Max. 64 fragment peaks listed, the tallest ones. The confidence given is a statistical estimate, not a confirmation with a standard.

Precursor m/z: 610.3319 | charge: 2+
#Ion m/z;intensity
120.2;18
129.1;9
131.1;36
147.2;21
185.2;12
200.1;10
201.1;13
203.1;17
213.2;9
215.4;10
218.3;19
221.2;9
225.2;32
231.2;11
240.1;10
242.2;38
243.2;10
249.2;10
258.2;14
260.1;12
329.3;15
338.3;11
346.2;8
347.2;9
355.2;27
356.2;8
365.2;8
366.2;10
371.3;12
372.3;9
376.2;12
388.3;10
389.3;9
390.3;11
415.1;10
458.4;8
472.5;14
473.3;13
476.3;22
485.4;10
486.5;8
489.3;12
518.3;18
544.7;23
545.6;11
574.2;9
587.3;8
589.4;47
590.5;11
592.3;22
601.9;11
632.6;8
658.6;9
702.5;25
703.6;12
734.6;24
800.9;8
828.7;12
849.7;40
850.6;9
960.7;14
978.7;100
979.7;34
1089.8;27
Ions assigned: 978.7 is y8, 589.4 is y5, 849.7 is y7, 242.2 is b2, 979.7 is y8 M+1, 225.2 is b2-NH3, 702.5 is y6, 476.3 is y4, 147.2 is y1, 218.3 is y2, 120.2 is immonium F, 518.3 is b4, 329.3 is y3-H2O, 371.3 is b3, 703.6 is y6 M+1, 590.5 is y5 M+1, 200.1 is y2-H2O, 850.6 is y7 M+1, 129.1 is y1-H2O, 347.2 is y3, 458.4 is y4-H2O
Top hit: IQEFLLEEAK - firm
Theoretical neutral mass: 1218.6496 Da
Backbone bonds with an ion: 8 of 9
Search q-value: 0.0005
From protein: cysteine-S-conjugate beta-lyase (DR_1452, Q9RUD5)
Position in protein: 343-352
Order not shown by the fragments: I1-Q2

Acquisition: The sample material stems from Deinococcus radiodurans R1 = ATCC 13939 = DSM 20539. Experimental condition: strain: R1 (ATCC 13939); material: whole-cell lysate; genotype: wild type; treatment: 8-oxoG-modified RNA bait; medium: TGY; time: harvested at OD600 0.8; extract: RNA affinity pull-down eluate. Enzymatic digestion was performed using trypsin. Ions fragmented via HCD. Fragment tolerance: 0.5 m/z.